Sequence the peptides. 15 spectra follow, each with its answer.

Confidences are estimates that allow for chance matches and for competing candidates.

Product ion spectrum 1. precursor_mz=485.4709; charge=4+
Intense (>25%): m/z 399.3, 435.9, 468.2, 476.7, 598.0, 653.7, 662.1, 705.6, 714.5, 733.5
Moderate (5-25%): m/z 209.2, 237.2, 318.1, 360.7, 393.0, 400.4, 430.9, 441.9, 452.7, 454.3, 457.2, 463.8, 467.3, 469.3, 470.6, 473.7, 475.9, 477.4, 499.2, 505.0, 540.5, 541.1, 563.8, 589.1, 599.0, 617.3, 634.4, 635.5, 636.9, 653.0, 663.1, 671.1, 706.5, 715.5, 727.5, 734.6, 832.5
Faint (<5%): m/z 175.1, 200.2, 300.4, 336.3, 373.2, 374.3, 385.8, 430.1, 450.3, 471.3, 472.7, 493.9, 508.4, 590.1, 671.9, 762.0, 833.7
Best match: HNFSMQDATHGNSISHR
Assignment confidence: firm
Not ruled out: n/a
Peak assignments: 175.1 = y1, 399.3 = y3 or b3, 454.3 = y8^2, 468.2 = b4-H2O, 469.3 = b4-H2O iso1, 476.7 = b13^3, 505.0 = y9^2, 540.5 = y10^2, 598.0 = y11^2, 617.3 = b5, 653.0 = y12-H2O^2, 662.1 = y12^2, 714.5 = b13^2

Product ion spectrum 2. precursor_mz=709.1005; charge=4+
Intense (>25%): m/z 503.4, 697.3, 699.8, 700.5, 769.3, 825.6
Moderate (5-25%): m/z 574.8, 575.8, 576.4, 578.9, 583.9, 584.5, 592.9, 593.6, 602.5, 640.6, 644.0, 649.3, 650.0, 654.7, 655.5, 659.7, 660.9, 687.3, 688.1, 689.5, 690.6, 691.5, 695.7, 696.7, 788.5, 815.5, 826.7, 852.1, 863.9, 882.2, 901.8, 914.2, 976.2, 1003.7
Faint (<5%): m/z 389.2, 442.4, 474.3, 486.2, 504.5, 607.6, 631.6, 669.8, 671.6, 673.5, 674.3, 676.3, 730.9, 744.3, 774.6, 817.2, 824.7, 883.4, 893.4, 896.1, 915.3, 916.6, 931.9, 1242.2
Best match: MISRPNPSSTILYSSNDEIESHTVR
Assignment confidence: good
Not ruled out: n/a
Peak assignments: 592.9 = b11^2, 644.0 = y11^2, 649.3 = b12^2, 687.3 = y12^2, 730.9 = b13^2, 769.3 = y13^2, 774.6 = b14^2, 825.6 = y14^2, 863.9 = y23^3, 882.2 = y15^2, 976.2 = y17^2

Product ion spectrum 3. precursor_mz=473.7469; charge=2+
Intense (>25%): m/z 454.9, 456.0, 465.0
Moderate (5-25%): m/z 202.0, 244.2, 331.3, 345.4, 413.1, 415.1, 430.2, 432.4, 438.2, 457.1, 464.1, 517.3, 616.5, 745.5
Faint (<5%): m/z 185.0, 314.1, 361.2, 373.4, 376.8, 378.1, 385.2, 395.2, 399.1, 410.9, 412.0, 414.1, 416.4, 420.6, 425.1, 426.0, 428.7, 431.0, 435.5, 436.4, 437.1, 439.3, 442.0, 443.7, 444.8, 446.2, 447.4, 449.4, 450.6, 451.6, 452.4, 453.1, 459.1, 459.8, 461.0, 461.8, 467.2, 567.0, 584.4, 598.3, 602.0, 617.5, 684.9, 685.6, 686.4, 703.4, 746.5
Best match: SNEVTATPK
Assignment confidence: firm
Not ruled out: n/a
Peak assignments: 185.0 = b2-NH3, 202.0 = b2, 244.2 = y2, 314.1 = b3-NH3, 331.3 = b3, 345.4 = y3, 413.1 = b4-NH3, 414.1 = b4-NH3 iso1, 416.4 = y4, 430.2 = b4, 431.0 = b4 iso1, 465.0 = parent-H2O^2, 517.3 = y5, 584.4 = b6-H2O, 616.5 = y6, 617.5 = y6 iso1, 686.4 = b7-NH3, 703.4 = b7, 745.5 = y7, 746.5 = y7 iso1

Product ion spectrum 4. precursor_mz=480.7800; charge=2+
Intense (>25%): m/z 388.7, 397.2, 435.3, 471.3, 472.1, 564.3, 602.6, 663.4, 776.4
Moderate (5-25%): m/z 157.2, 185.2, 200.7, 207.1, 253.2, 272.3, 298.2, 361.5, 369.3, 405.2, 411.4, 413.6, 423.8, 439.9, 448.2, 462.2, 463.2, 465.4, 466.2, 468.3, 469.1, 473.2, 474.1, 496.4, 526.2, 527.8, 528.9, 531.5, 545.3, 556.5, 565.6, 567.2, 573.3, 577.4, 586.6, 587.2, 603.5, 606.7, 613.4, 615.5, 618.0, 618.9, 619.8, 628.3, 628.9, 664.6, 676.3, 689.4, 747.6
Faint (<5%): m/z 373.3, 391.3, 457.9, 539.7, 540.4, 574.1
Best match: ALLVEYPR
Assignment confidence: firm
Not ruled out: n/a
Peak assignments: 185.2 = b2, 272.3 = y2, 298.2 = b3, 388.7 = y6^2, 397.2 = b4, 435.3 = y3, 472.1 = parent-H2O^2, 526.2 = b5, 564.3 = y4, 663.4 = y5, 664.6 = y5 iso1, 689.4 = b6, 776.4 = y6

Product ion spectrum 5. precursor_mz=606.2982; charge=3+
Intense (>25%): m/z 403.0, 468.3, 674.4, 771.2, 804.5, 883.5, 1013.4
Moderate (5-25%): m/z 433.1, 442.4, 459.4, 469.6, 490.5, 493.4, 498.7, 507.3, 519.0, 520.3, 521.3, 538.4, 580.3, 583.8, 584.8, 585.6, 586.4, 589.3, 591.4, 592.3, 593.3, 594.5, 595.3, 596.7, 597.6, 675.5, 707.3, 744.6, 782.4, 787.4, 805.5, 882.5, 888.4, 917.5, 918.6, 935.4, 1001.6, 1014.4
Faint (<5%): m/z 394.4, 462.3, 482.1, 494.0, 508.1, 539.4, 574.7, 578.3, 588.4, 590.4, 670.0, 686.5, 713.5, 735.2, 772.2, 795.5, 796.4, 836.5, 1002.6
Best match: YIDKQSFMPNFNQGK
Assignment confidence: firm
Not ruled out: n/a
Peak assignments: 403.0 = y7^2, 468.3 = y8^2, 507.3 = b8^2, 520.3 = b4, 521.3 = b4 iso1, 593.3 = y5, 707.3 = y6, 713.5 = y12^2, 771.2 = y13^2, 787.4 = y7-NH3, 804.5 = y7, 805.5 = y7 iso1, 882.5 = b7, 935.4 = y8, 1013.4 = b8, 1014.4 = b8 iso1

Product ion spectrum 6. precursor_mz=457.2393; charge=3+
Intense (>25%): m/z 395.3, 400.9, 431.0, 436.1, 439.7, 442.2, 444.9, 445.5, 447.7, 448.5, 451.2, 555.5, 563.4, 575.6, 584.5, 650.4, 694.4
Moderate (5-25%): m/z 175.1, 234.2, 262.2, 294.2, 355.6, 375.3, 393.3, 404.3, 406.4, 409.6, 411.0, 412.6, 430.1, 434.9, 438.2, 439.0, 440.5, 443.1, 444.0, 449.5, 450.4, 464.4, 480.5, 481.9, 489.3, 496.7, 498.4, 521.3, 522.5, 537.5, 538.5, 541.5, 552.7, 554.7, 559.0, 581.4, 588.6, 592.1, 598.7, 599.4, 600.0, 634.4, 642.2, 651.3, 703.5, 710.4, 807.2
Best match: SDKVETM[Oxidation]VAVFK
Assignment confidence: firm
Not ruled out: n/a
Peak assignments: 175.1 = a2, 294.2 = y2, 355.6 = y6^2, 393.3 = y3, 395.3 = b7-H2O^2, 404.3 = b7^2, 406.4 = y7^2, 430.1 = b4, 444.9 = b8-H2O^2, 451.2 = parent-H2O^3, 464.4 = y4, 489.3 = b9^2, 563.4 = y5, 584.5 = y10^2, 710.4 = y6, 807.2 = b7

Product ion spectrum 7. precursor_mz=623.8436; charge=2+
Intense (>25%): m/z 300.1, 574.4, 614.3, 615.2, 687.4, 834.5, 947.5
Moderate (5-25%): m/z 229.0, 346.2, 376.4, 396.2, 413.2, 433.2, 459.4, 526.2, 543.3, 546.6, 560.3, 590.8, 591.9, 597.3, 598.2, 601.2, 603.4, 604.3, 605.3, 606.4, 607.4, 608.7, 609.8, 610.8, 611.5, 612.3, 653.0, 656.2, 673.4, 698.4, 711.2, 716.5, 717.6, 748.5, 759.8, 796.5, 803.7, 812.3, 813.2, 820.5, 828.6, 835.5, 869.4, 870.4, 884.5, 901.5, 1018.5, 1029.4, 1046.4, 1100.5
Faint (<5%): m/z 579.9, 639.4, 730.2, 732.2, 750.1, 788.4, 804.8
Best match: NNALFLDLQAK
Assignment confidence: firm
Not ruled out: n/a
Peak assignments: 229.0 = b2, 300.1 = b3, 346.2 = y3, 396.2 = b4-NH3, 413.2 = b4, 459.4 = y4, 543.3 = b5-NH3, 560.3 = b5, 574.4 = y5, 673.4 = b6, 687.4 = y6, 788.4 = b7, 834.5 = y7, 835.5 = y7 iso1, 884.5 = b8-NH3, 901.5 = b8, 947.5 = y8, 1018.5 = y9, 1100.5 = b10

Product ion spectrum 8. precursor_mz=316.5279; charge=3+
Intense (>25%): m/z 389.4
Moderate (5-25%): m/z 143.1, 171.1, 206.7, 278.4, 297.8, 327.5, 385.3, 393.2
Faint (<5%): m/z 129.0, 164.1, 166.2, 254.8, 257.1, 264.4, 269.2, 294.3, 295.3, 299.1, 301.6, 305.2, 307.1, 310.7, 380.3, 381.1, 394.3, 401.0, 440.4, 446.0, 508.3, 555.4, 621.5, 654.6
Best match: GLRLDVKF
Assignment confidence: firm
Not ruled out: n/a
Peak assignments: 143.1 = a2, 171.1 = b2, 254.8 = y4^2, 278.4 = b5^2, 294.3 = y2, 297.8 = y7^3, 310.7 = parent-H2O^3, 327.5 = b3, 389.4 = y6^2, 393.2 = y3, 394.3 = y3 iso1, 508.3 = y4

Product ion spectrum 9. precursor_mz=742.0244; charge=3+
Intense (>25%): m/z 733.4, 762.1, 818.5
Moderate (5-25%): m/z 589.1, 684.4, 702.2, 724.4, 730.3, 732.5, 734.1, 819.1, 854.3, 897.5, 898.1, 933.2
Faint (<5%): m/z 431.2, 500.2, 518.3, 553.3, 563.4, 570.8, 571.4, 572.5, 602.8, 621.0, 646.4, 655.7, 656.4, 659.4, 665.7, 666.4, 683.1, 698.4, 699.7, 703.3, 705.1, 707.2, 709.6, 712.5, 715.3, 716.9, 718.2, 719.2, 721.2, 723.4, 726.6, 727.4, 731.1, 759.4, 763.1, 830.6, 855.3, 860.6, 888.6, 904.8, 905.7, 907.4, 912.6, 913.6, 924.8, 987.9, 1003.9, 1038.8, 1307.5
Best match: DDEASAIGGM[Oxidation]QLDASFSPIKR
Assignment confidence: good
Not ruled out: n/a
Peak assignments: 431.2 = b4, 518.3 = b5, 571.4 = b6-H2O, 572.5 = b6-H2O iso1, 589.1 = b6, 602.8 = b12^2, 684.4 = b7-H2O, 702.2 = b7, 703.3 = b7 iso1, 724.4 = y13-H2O^2, 733.4 = y13^2, 759.4 = b8, 762.1 = y14^2, 818.5 = y15^2, 854.3 = y16^2, 897.5 = y17^2, 904.8 = b18^2, 905.7 = y8, 933.2 = y18^2

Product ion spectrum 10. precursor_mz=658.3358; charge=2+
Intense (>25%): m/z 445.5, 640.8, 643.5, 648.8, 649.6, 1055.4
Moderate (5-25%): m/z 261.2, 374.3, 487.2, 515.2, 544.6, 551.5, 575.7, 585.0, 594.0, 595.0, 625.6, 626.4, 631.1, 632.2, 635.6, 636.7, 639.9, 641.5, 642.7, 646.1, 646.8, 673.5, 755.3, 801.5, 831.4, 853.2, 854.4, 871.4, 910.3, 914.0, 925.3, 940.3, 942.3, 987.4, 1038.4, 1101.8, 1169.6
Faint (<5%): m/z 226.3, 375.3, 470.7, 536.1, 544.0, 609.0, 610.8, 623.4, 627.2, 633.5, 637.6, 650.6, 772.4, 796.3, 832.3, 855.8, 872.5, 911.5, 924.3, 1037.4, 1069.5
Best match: VDNWQEVAINK
Assignment confidence: firm
Not ruled out: n/a
Peak assignments: 261.2 = y2, 374.3 = y3, 375.3 = y3 iso1, 445.5 = y4, 487.2 = a4, 515.2 = b4, 544.6 = y5, 551.5 = y9^2, 609.0 = y10^2, 626.4 = b5-NH3, 627.2 = b5-NH3 iso1, 643.5 = b5, 649.6 = parent-H2O^2, 673.5 = y6, 755.3 = b6-NH3, 772.4 = b6, 801.5 = y7, 854.4 = b7-NH3, 871.4 = b7, 872.5 = b7 iso1, 925.3 = b8-NH3, 942.3 = b8, 987.4 = y8, 1038.4 = b9-NH3, 1055.4 = b9, 1169.6 = b10

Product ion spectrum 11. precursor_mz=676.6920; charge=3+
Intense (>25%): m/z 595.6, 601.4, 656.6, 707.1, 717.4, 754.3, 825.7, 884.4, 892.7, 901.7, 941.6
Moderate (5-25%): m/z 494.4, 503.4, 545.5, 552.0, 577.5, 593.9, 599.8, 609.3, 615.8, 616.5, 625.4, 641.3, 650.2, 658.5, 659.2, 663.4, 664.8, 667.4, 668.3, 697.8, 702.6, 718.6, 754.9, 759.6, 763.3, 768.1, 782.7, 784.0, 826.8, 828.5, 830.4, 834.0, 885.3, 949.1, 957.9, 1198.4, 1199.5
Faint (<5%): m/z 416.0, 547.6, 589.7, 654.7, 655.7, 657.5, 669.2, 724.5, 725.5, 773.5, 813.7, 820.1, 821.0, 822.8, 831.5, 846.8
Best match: ILPGIMGEDSGQLTLDQLK
Assignment confidence: firm
Not ruled out: n/a
Peak assignments: 494.4 = b5, 503.4 = y4, 552.0 = y10^2, 599.8 = b12^2, 609.3 = y11^2, 616.5 = y5, 625.4 = b6, 656.6 = b13^2, 664.8 = y12-H2O^2, 702.6 = y13^2, 707.1 = b14^2, 717.4 = y6, 718.6 = y6 iso1, 763.3 = b15^2, 768.1 = y14^2, 830.4 = y7, 831.5 = y7 iso1, 901.7 = y17^2, 941.6 = b18^2

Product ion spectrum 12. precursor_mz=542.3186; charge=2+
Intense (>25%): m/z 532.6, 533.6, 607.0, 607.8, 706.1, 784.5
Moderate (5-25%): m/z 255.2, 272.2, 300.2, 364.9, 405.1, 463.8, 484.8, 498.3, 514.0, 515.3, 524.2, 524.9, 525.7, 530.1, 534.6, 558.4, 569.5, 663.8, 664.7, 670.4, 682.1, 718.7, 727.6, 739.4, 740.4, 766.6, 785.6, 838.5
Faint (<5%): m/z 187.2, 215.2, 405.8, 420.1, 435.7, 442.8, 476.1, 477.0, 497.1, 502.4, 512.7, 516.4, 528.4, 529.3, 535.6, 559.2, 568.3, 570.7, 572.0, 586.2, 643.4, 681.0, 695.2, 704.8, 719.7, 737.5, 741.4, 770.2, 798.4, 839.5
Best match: WLGGTAPIIR
Assignment confidence: firm
Not ruled out: n/a
Peak assignments: 272.2 = a2, 300.2 = b2, 498.3 = y4, 515.3 = b5, 533.6 = parent-H2O^2, 568.3 = b6-H2O, 569.5 = y5, 570.7 = y5 iso1, 670.4 = y6, 727.6 = y7, 766.6 = y8-H2O, 784.5 = y8, 785.6 = y8 iso1

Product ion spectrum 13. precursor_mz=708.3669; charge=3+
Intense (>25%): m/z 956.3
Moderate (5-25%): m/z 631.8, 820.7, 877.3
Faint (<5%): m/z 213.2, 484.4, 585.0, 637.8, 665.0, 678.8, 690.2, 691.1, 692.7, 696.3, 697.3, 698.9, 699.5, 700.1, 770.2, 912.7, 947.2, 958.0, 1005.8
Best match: IVSAITQQDASDLYDKVEK
Assignment confidence: good
Not ruled out: n/a
Peak assignments: 637.8 = y17^3, 770.2 = y13^2, 820.7 = y14^2, 877.3 = y15^2 or y7-NH3, 912.7 = y16^2, 956.3 = y17^2 or b9, 1005.8 = y18^2

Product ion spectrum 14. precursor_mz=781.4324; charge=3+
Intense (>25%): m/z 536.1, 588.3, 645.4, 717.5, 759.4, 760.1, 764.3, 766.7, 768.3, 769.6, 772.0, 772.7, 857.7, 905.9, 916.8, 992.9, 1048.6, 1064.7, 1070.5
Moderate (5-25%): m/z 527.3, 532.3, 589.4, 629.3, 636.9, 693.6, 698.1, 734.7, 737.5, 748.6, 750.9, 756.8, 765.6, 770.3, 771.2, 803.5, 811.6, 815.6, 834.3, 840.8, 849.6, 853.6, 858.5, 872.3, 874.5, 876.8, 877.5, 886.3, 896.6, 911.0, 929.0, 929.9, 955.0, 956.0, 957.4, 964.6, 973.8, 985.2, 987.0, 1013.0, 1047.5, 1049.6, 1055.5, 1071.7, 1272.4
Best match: TITVTLTNIDEAPTNLIITGGGK
Assignment confidence: good
Not ruled out: n/a
Peak assignments: 532.3 = y6, 536.1 = y11^2, 629.3 = b6, 636.9 = b12^2, 645.4 = y7, 693.6 = y14^2, 849.6 = b16^2, 857.7 = y17^2, 872.3 = y9, 905.9 = b17^2, 957.4 = b9, 964.6 = y19^2, 973.8 = y10, 1064.7 = y21^2, 1070.5 = y11 or b21^2

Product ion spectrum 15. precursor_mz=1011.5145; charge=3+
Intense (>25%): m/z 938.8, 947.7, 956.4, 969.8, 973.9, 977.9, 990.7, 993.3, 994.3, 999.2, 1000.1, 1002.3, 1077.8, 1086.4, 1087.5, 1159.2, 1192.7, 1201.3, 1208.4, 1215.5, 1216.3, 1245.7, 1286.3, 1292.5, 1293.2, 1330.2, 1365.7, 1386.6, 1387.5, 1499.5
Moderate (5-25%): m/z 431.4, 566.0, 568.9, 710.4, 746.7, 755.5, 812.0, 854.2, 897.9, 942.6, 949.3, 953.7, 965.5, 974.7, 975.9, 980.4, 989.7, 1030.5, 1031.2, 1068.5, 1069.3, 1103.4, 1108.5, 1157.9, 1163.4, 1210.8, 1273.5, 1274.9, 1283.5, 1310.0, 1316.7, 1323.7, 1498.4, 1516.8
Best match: NSWGSVQTLIPEEIVYVDDQQSIGLNK
Assignment confidence: good
Not ruled out: n/a
Peak assignments: 973.9 = y17^2, 1002.3 = y9, 1030.5 = y18^2, 1086.4 = b10, 1087.5 = b10 iso1, 1192.7 = b21-H2O^2 or y21-H2O^2, 1201.3 = b21^2 or y21^2, 1292.5 = b23-H2O^2, 1323.7 = y24^2, 1330.2 = b24^2, 1386.6 = b25^2

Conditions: The study's record names Bathymodiolus thermophilus and Bathymodiolus azoricus. Digest: trypsin. MS2 resolution: low (0.5 m/z tolerance).